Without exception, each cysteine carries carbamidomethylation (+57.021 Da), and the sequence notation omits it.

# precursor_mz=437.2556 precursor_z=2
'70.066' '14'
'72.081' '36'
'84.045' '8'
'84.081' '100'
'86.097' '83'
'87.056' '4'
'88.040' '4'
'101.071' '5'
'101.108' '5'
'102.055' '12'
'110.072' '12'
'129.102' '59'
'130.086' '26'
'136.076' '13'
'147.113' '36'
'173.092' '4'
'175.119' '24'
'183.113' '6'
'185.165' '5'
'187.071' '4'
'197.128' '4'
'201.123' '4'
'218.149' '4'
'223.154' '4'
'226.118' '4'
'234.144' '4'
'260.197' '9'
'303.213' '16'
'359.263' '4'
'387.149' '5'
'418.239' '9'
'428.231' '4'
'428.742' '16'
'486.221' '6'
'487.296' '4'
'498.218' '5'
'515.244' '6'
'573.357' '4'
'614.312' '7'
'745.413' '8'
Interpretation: KGDVDVIK
Confidence: near certain, 99%
Also possible: none in contention
Modifications: none
Monoisotopic mass: 872.4967 Da
Share of listed intensity explained: 70%
Residues the ladder does not order: G2-D3, V4-D5
Ion assignments: 84.081 -> Imm-K-NH3 | 86.097 -> Imm-L/I | 129.102 -> y1-H2O | 147.113 -> y1 | 72.081 -> Imm-V | 130.086 -> y1-NH3 | 428.742 -> p-NH3^2 | 260.197 -> y2 | 745.413 -> y7 | 614.312 -> b6 | 515.244 -> b5 | 387.149 -> internal GDVD | 101.108 -> a1 | 498.218 -> b5-NH3 | 359.263 -> y3 | 88.040 -> Imm-D | 573.357 -> y5

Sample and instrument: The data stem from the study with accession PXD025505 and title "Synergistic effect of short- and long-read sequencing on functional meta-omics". The sample: organism: human gut metagenome; material: feces; clinical group: healthy; extract: protein fraction from sequential DNA/RNA/protein extraction, in-gel tryptic digest. Digestion was done with trypsin. Acquisition instrument: Q Exactive HF.